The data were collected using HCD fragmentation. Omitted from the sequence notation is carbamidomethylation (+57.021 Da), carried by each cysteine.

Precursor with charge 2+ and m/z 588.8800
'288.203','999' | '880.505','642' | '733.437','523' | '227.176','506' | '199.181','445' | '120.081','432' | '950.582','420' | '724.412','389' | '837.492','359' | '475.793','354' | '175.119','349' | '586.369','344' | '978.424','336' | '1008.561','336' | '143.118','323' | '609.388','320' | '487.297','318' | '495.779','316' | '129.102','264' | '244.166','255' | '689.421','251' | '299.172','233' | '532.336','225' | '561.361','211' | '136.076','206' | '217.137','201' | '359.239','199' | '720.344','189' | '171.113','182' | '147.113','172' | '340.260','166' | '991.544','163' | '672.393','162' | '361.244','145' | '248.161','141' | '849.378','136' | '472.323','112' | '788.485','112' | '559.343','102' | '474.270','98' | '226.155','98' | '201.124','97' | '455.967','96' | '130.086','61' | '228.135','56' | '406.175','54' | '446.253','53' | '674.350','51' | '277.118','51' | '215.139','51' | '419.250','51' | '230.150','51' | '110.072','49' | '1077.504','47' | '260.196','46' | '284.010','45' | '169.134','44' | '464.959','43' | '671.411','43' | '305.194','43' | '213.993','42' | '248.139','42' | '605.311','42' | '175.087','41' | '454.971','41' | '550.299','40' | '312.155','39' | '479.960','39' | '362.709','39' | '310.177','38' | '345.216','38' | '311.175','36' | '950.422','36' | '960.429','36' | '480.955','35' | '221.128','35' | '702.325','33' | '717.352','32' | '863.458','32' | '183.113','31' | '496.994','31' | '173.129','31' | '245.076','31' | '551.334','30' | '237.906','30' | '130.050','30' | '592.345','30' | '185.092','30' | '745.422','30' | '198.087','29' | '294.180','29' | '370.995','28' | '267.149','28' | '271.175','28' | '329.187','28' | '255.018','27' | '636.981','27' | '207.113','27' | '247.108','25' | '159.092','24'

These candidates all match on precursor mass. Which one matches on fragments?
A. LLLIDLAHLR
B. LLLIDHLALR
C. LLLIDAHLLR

Chosen: B (LLLIDHLALR).

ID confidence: 99%
Annotation: 110.072 is H immonium, 175.119 is y1, 199.181 is a2, 227.176 is b2, 271.175 is y2-NH3, 288.203 is y2, 305.194 is y5++, 340.260 is b3, 359.239 is y3, 362.709 is y6++, 419.250 is y7++, 472.323 is y4, 475.793 is y8++, 532.336 is y9++, 609.388 is y5, 724.412 is y6, 837.492 is y7, 950.582 is y8